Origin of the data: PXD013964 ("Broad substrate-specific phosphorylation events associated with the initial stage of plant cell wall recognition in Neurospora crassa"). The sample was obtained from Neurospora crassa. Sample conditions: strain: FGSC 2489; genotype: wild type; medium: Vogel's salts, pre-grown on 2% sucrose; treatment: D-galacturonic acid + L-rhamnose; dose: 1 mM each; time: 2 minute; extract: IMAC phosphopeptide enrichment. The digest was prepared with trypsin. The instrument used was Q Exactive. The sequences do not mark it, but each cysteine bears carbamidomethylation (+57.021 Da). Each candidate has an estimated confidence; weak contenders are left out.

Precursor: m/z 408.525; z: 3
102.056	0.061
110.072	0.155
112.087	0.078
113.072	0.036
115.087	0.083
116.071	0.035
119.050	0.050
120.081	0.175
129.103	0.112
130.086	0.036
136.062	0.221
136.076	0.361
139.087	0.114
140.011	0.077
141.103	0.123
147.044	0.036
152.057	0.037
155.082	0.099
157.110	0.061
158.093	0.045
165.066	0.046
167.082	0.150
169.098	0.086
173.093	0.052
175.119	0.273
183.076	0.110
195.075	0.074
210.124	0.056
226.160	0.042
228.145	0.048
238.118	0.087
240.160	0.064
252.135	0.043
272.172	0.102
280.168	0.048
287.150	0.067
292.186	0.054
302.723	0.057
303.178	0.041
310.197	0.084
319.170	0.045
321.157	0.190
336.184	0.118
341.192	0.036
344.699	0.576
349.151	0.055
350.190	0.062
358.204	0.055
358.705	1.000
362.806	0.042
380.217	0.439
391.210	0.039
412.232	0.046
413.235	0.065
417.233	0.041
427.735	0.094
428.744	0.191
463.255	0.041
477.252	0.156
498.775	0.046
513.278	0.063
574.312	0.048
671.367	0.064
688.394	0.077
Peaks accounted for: y1 175.12, y2 272.17, y5 688.39, y5^2 344.70, y6^2 380.22, y7^2 428.74, y1-H2O 157.11, y1-NH3 158.09, y4-NH3 574.31, y5-NH3 671.37, y5-NH3^2 336.18, y8-H3PO4^2 463.26, y9-H3PO4^2 498.78, b2-H2O 183.08, a1 102.06, a2 173.09, imm R-NH3 112.09, imm Y 136.08
ID: EAS(ph)PAPYRPR
Est. probability: 99%
Could also be: none
Elemental formula: C50H79N16O18P | Matched intensity: 38% | Protein match: SH3 domain-containing protein (NCU04095, V5ILW9) | Protein positions: 225-234 | Precursor neutral mass: 1222.553 Da | Residues the ladder does not order: E1-S3, P6-R8